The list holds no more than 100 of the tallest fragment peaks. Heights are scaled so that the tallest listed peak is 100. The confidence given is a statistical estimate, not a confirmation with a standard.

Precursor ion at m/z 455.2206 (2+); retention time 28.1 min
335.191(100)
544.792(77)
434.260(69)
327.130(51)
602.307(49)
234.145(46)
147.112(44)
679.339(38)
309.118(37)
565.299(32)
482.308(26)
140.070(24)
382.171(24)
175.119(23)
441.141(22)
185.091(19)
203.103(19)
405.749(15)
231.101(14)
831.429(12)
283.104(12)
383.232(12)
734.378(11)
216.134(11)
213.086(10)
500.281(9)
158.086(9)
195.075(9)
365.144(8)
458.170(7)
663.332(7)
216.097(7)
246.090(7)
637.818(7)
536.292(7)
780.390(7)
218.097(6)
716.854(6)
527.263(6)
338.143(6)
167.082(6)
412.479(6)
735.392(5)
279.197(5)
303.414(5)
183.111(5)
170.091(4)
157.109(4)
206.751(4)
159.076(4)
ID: ETNMVTSK [99%]
Modifications: none; Error: -0.8 ppm; Backbone bonds with an ion: 7 of 7; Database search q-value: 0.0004; Observed mass: 908.427 Da; Order not shown by the fragments: none
Assigned peaks: [(147.112, "y1"), (234.145, "y2"), (335.191, "y3"), (434.260, "y4"), (565.299, "y5"), (679.339, "y6"), (780.390, "y7"), (231.101, "b2"), (216.134, "y2-18"), (213.086, "b2-18"), (327.130, "b3-18"), (458.170, "b4-18"), (203.103, "a2"), (216.097, "internal-TN"), (218.097, "internal-NM-28"), (246.090, "internal-NM")]

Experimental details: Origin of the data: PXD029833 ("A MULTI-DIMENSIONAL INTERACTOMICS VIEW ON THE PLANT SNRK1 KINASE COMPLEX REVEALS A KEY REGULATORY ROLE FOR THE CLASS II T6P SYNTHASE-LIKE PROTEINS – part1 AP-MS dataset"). The sample was taken from Arabidopsis thaliana. The sample was digested using trypsin.